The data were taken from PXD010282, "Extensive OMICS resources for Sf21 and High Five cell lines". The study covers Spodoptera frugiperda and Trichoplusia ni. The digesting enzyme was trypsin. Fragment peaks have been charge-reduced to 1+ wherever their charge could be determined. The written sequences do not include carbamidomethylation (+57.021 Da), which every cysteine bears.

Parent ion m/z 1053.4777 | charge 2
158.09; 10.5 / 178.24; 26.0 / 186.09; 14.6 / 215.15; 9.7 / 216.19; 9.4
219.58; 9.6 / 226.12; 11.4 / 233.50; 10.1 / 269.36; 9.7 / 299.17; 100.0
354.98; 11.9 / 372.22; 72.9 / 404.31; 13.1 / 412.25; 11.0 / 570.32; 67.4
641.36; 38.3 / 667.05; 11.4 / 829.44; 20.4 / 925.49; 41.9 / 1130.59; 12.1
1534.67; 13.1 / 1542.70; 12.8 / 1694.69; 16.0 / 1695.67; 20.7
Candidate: NALLCCEDTAETSAPTPQK
Posterior probability: 0.99
Elemental formula: C85H140N24O34S2 | Mass error: +0.2 ppm | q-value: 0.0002 | Residues whose order the peaks leave open: N1-A2, C6-E11, T12-S13, P15-T16, P17-K19
Peak identities: 158.09: a2, 186.09: b2, 226.12: internal PQ, 299.17: b3, 372.22: y3, 570.32: y5, 641.36: y6, 829.44: y8, 1534.67: y14, 1694.69: y15